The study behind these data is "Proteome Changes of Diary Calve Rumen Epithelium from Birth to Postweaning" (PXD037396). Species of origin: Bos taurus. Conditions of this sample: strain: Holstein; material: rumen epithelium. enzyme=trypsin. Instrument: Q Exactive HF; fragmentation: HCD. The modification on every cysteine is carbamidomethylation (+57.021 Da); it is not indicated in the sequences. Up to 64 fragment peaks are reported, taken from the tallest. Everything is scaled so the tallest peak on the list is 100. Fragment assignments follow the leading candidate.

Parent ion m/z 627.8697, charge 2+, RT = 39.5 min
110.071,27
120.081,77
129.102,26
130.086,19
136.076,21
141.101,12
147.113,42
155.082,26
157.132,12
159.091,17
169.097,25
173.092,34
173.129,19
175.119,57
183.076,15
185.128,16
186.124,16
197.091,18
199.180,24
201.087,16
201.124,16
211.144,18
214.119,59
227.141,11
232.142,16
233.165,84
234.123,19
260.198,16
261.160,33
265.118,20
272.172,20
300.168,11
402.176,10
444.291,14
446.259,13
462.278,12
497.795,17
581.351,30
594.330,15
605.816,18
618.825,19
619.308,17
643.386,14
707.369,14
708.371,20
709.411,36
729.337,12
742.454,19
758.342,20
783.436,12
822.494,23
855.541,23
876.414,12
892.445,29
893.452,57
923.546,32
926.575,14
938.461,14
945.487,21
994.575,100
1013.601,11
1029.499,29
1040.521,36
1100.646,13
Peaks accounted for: 175.12: y1 +R, 232.14: y2 +G, 444.29: y4 +LV, 581.35: y5 +H, 709.41: y6 +Q, 822.49: y7 +L, 923.55: y8 +T, 462.28: y8²⁺, 994.58: y9 +A, 497.80: y9²⁺, 261.16: b2 +FI, 233.17: a2, 110.07: imm H, 120.08: imm F
Proposed peptides: {"FIATLQHLVGR": 0.99}
Modifications: none; Elemental formula: C58H95N17O14; Theoretical neutral mass: 1253.7244 Da; Mass error: +0.3 ppm; Matched intensity: 36%; Bonds covered: 8 of 10; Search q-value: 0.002; Protein: Prolyl endopeptidase (PREP, Q9XTA2); Position in protein: 652-662; Measured neutral mass: 1253.725 Da; Residues the ladder does not order: F1-I2, L8-V9